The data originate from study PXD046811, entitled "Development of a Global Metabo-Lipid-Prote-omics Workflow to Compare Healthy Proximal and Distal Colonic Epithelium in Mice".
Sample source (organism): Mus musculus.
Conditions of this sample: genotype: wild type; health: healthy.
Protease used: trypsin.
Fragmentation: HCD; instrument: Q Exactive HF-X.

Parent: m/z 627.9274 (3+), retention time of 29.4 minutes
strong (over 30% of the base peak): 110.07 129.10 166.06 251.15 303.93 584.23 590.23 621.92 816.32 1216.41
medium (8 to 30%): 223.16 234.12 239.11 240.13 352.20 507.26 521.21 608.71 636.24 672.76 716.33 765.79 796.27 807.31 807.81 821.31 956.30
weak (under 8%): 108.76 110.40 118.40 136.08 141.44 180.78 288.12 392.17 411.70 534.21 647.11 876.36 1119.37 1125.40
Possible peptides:
1. IHTGEKPYC(cam)C(cam)DEC(cam)GR | 0.99
Elemental formula: C75H116N24O27S3
Calculated monoisotopic mass: 1880.7604 Da
Bond coverage: 11 of 14
Precursor neutral mass: 1880.760 Da
Stretches of unproven order: G4-E5, C13-R15
Fragment ions:
imm(H)	110.07
imm(Y)	136.08
a2	223.16
int HT	239.11
b2	251.15
int TGE	288.12
b3	352.20
y3	392.17
y4	521.21
y14^3	590.23
y9^2	608.71
prec-H2O^3	621.92
y5	636.24
y10^2	672.76
y12^2	765.79
y6	796.27
y13-H2O^2	807.31
y13-H2O^2 M+1	807.81
y13^2	816.32
y7	956.30
y8	1119.37
y9	1216.41